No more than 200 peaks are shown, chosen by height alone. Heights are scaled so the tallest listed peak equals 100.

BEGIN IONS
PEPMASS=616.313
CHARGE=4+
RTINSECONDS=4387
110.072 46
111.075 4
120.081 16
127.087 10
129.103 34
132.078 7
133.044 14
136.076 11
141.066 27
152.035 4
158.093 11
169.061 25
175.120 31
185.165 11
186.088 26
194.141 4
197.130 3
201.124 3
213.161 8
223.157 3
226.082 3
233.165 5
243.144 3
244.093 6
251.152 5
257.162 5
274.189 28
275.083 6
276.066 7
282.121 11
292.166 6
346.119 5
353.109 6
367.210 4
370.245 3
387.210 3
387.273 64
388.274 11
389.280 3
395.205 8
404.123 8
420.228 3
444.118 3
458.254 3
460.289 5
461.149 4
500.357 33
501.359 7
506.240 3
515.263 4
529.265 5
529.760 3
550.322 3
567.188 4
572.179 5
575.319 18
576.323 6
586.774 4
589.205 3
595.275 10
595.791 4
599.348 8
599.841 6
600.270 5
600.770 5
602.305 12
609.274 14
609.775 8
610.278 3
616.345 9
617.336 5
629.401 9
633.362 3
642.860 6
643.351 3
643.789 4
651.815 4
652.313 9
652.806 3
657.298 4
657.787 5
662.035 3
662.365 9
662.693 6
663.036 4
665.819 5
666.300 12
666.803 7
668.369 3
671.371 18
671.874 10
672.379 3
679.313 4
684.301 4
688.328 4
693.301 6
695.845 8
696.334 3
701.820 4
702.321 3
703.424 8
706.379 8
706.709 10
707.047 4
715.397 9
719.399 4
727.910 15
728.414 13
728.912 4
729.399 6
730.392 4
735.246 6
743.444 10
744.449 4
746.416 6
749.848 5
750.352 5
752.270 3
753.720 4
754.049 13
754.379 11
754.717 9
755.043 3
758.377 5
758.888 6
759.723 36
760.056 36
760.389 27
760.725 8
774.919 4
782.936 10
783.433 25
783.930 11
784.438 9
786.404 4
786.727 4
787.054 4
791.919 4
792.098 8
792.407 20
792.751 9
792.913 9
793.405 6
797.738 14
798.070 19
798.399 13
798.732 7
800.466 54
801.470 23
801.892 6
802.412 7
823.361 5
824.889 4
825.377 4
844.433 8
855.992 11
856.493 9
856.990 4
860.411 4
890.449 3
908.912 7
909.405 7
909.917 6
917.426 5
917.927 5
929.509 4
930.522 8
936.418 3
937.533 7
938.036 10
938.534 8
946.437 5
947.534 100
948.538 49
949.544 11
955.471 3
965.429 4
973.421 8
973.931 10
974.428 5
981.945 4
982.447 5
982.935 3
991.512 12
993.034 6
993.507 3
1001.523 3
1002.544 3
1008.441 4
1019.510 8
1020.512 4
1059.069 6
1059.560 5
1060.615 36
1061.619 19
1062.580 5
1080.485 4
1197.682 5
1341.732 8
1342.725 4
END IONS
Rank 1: ANC[Carbamidomethyl]DQYKQIGSHLFGNELIVR
Confidence in the match: 99%
PTMs: carbamidomethylation on C3 | Monoisotopic mass: 2461.2172 Da | Share of listed intensity explained: 63% | From protein: Alpha-fetoprotein-like (LOC110089918, A0A6J0V7Y0) | Taxon: Pogona vitticeps | Observed mass: 2461.223 Da
Fragment matches: 110.072 is imm(H), 111.075 is imm(H) M+1, 120.081 is imm(F), 133.044 is imm(C(cam)), 136.076 is imm(Y), 158.093 is a2, 169.061 is b2-NH3, 175.120 is y1, 185.165 is internal IV-CO, 186.088 is b2, 194.141 is y3++, 213.161 is internal IV, 223.157 is internal HL-CO, 244.093 is internal DQ, 251.152 is internal HL, 257.162 is y2-NH3, 274.189 is y2, 275.083 is internal NC[Carbamidomethyl], 276.066 is internal C[Carbamidomethyl]D, 282.121 is internal GSH, 292.166 is internal YK, 346.119 is b3, 370.245 is y3-NH3, 387.273 is y3, 388.274 is y3 M+1, 389.280 is y3 M+2, 395.205 is internal IGSH, 404.123 is internal C[Carbamidomethyl]DQ, 420.228 is internal QYK, 444.118 is b4-NH3, 461.149 is b4, 500.357 is y4, 501.359 is y4 M+1, 567.188 is internal C[Carbamidomethyl]DQY, 572.179 is b5-NH3, 589.205 is b5, 599.348 is y10++, 629.401 is y5, 642.860 is y11++, 662.365 is y12-H2O++, 671.371 is y12++, 671.874 is y12++ M+1, 672.379 is y12++ M+2, 693.301 is b12-NH3++, 701.820 is b12++, 702.321 is b12++ M+1, 706.379 is y18+++, 706.709 is y18+++ M+1, 707.047 is y18+++ M+2, 719.399 is y13-NH3++, 727.910 is y13++, 728.414 is y13++ M+1, 728.912 is y13++ M+2, 735.246 is b6-NH3, 743.444 is y6, 744.449 is y6 M+1, 749.848 is b13-NH3++, 750.352 is b13-NH3++ M+1, 752.270 is b6, 759.723 is y19+++, 760.056 is y19+++ M+1, 760.389 is y19+++ M+2, 760.725 is y19+++ M+3, 782.936 is y14-H2O++, 783.433 is y7-NH3, 784.438 is y7-NH3 M+1, 797.738 is y20+++, 798.070 is y20+++ M+1, 798.399 is y20+++ M+2, 798.732 is y20+++ M+3, 800.466 is y7, 801.470 is y7 M+1, 855.992 is y15++, 856.493 is y15++ M+1, 856.990 is y15++ M+2, 860.411 is b15++, 908.912 is b16-NH3++, 917.426 is b16++, 917.927 is b16++ M+1, 947.534 is y8, 948.538 is y8 M+1, 949.544 is y8 M+2, 981.945 is b17++, 982.447 is b17++ M+1, 993.034 is y17-NH3++, 1059.069 is y18++, 1060.615 is y9, 1061.619 is y9 M+1, 1197.682 is y10, 1341.732 is y12, 1342.725 is y12 M+1

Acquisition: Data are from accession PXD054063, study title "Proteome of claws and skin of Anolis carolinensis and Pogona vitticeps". Organisms in this study: Anolis carolinensis and Pogona vitticeps. Tissue lysed in urea/thiourea/CHAPSO/DTT at 70 °C, homogenized, reduced, alkylated, SP3 bead cleanup, trypsin/LysC digestion, SPE; nano-LC Ultimate 3000 with Orbitrap Exploris 480 and FAIMS. Experimental condition: material: back skin. The proteins were cleaved with trypsin. The mass spectrometer used was Orbitrap Exploris 480, with HCD as the fragmentation method.